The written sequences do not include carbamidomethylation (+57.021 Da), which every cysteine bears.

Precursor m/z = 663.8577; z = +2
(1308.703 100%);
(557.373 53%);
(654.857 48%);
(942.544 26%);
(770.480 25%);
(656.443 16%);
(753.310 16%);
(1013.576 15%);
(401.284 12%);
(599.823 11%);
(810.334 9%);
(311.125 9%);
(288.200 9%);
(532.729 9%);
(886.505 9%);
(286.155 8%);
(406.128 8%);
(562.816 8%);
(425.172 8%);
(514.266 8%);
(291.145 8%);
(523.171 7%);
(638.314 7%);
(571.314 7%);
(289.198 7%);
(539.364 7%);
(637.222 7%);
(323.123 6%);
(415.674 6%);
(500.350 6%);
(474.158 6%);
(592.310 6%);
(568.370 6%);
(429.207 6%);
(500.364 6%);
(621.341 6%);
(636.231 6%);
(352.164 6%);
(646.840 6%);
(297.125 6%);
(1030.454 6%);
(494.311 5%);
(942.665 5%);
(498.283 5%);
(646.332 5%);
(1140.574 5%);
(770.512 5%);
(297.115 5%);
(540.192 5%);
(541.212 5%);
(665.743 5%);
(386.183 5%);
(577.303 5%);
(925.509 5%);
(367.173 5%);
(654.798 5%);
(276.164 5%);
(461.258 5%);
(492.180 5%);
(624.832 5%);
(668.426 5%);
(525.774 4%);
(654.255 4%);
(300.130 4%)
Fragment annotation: 557.37 y5 | 654.86 precursor-H2O++ | 942.54 y9 | 770.48 y7 | 656.44 y6 | 753.31 b8-NH3 | 1013.58 y10 | 401.28 y3 | 599.82 y12++ | 810.33 b9-NH3 | 288.20 y2 | 425.17 b5-NH3 | 571.31 y11++ | 500.35 y4 | 498.28 y10-H2O++ | 297.12 b3-NH3 | 540.19 b6-NH3 | 925.51 y9-NH3 | 367.17 b4-H2O
Best match: QGQAGDNVGVLLR [confident, 99%]
Molecular formula: C55H95N19O19 | Theoretical neutral mass: 1325.7052 Da | Share of listed intensity explained: 44% | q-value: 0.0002 | Source protein: Elongation factor Tu (tufA, Q99QM0) | Neutral mass: 1325.701 Da | Specificity: one end was not made by the enzyme | Stretches of unproven order: G5-D6, L12-R13

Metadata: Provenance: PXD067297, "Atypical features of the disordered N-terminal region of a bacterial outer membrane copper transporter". The biological source of the sample is Caulobacter vibrioides NA1000. The sample: strain: NA1000; medium: PYE. The protein sample was treated with trypsin for digestion. Instrument = timsTOF Pro.